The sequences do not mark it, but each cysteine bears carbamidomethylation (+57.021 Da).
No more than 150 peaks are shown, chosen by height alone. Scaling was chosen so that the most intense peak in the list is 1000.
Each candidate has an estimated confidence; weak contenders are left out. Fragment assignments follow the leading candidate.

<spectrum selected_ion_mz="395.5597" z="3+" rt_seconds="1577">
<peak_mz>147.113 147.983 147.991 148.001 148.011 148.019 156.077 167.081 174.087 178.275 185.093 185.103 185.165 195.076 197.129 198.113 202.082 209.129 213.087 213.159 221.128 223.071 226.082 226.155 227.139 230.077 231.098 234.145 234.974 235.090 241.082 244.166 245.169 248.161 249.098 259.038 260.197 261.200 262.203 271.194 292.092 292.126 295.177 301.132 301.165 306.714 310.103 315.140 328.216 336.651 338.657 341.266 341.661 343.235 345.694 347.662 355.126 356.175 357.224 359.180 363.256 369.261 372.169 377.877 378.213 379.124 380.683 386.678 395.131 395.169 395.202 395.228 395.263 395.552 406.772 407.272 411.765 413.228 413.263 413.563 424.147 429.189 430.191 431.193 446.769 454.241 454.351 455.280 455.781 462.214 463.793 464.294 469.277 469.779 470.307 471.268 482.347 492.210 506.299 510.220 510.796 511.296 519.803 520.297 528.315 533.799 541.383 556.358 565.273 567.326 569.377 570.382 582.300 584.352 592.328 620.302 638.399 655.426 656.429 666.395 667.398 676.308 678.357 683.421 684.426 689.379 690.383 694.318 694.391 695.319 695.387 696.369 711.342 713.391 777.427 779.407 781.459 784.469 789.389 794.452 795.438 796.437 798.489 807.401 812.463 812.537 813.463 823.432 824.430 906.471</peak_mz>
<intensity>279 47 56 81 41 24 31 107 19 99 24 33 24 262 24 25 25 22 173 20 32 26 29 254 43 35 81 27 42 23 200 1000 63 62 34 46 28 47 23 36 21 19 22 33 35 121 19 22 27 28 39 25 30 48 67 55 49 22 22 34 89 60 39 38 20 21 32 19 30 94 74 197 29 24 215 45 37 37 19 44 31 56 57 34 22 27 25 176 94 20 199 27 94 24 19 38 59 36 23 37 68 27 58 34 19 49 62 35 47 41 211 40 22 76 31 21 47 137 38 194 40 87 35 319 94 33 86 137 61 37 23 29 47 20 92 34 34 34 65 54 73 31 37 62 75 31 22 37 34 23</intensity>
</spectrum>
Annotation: 147.113 y(1), 244.166 y(2), 343.235 y(3), 306.714 y(5)++, 363.256 y(6)++, 812.537 y(7), 406.772 y(7)++, 463.793 y(8)++, 528.315 y(9)++, 226.155 y(2)-H2O, 227.139 y(2)-NH3, 455.280 y(8)-NH3++, 519.803 y(9)-NH3++, 241.082 b(2)-H2O, 355.126 b(3)-H2O, 711.342 b(6)-H2O, 356.175 b(6)-H2O++, 231.098 a(2), 357.224 int SLR, 369.261 int RIV, 470.307 int SLRI, 471.268 int NSLR, 482.347 int LRIV, 245.169 y(2) 13C, 407.272 y(7)++ 13C, 455.781 y(8)-NH3++ 13C, 464.294 y(8)++ 13C
Interpretation: EENSLRIVPK
Probability correct: 99%
Modifications: none | Chemical formula: C51H89N15O17 | Error: +1.0 ppm | Explained intensity: 35% | Cleavages seen: 8 of 9 | Protein match: FYVE, RhoGEF and PH domain-containing protein 6 (FGD6, Q6ZV73) | Precursor neutral mass: 1183.657 Da | Residues whose order the peaks leave open: R6-I7

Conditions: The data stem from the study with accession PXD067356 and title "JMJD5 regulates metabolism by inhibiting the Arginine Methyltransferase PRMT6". The study covers Homo sapiens and Mus musculus. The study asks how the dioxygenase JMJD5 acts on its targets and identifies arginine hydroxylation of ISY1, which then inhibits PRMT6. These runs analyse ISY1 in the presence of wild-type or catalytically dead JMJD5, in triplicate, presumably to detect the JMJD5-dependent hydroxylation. Sample conditions: genotype: JMJD5 catalytically dead mutant. Proteolysis was carried out with trypsin. Data were collected with HCD fragmentation on Orbitrap Fusion Lumos.